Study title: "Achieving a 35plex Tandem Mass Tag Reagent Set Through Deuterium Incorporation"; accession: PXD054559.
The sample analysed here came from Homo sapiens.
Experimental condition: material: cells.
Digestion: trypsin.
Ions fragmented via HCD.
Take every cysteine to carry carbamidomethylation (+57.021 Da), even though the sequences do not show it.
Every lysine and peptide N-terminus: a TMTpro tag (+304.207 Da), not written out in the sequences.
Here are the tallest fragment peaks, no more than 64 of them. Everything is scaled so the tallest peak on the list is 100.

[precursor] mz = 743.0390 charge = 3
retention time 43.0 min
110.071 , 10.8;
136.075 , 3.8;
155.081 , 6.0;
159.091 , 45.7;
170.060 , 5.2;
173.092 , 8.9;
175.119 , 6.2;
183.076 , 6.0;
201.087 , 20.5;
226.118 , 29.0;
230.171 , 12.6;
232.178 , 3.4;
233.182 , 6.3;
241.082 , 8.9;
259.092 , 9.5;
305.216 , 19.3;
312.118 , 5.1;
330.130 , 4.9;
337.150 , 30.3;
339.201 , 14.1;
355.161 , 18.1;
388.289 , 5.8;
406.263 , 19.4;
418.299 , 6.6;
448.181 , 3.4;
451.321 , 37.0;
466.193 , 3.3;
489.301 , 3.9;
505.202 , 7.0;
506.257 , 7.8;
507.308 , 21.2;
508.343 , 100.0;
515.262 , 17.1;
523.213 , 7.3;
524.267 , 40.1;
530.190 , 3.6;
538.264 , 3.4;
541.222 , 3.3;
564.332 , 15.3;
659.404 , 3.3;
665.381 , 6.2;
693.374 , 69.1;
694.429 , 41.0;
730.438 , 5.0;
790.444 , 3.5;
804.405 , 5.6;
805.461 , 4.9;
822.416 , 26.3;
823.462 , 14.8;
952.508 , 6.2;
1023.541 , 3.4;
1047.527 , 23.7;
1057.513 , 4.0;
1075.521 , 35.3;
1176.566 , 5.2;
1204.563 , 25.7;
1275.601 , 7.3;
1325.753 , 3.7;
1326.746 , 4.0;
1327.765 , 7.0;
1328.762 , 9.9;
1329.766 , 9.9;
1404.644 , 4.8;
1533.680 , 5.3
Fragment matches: 159.091: immonium W, 173.092: internal EA-CO, 183.076: internal EA-H2O, 201.087: internal EA, 241.082: internal EE-H2O, 259.092: internal EE, 305.216: cleaved tag, 312.118: internal EAE-H2O, 330.130: internal EAE, 339.201: y(3)-NH3²⁺, 406.263: b(1), 451.321: y(1), 489.301: b(2)-H2O, 507.308: b(2), 508.343: y(2), 564.332: b(3), 665.381: a(4), 693.374: b(4), 804.405: b(5)-H2O, 805.461: y(4)-H2O, 822.416: b(5), 823.462: y(4), 952.508: y(5), 1023.541: y(6), 1047.527: a(8), 1057.513: b(8)-H2O, 1075.521: b(8), 1176.566: a(9), 1204.563: b(9), 1275.601: b(10), 1404.644: b(11), 1533.680: b(12)
Candidate: TTGEEN(-17.03)GVEAEEWGK (confidence 0.70); another sequence or form (confidence 0.30)
Measured neutral mass: 2226.095 Da